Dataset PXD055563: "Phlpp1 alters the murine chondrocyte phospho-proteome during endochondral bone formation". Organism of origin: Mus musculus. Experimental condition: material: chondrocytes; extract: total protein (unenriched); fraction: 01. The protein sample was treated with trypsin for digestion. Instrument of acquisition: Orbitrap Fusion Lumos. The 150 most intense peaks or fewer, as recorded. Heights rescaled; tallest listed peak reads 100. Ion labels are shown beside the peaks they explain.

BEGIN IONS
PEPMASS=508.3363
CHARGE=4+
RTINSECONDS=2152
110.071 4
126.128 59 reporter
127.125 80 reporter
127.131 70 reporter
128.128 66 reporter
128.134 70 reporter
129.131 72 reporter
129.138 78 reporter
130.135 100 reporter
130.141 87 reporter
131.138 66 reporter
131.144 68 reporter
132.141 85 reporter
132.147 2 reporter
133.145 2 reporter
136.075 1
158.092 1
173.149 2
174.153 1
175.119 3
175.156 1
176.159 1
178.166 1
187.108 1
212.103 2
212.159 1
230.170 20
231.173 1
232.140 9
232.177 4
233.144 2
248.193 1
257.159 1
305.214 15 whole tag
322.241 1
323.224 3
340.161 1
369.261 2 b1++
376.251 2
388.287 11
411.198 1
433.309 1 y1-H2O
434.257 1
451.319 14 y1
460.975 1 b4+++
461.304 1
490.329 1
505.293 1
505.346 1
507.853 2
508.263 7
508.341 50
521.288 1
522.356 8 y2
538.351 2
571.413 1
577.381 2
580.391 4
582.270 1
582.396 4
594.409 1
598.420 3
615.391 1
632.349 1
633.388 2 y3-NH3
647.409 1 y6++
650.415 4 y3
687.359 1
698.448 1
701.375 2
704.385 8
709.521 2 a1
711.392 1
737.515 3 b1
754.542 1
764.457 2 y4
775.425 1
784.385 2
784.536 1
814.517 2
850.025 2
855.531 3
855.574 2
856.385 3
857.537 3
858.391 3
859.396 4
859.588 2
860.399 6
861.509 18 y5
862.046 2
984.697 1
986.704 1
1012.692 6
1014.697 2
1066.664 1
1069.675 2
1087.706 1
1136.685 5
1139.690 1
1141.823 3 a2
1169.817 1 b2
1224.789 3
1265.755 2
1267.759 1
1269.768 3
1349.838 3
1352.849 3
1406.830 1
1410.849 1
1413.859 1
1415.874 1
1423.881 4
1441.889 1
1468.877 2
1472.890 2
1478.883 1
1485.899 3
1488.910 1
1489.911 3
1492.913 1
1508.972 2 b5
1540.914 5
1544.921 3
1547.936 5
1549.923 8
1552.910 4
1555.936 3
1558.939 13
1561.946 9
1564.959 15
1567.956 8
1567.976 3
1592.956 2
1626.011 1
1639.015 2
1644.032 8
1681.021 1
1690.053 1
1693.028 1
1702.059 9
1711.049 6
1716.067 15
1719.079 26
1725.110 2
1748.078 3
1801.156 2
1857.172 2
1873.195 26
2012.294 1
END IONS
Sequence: [+304.2071]-K[+304.2071]K[+304.2071]PNQAK[+304.2071]
Certainty: good
Formula: C67[13C]28H164N16[15N]8O22
Precursor mass error: +0.3 ppm
Matched intensity: 68%
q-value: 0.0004
Protein match: ADP-ribosylation factor GTPase-activating protein 3 (Arfgap3, Q9D8S3)
Measured neutral mass: 2029.316 Da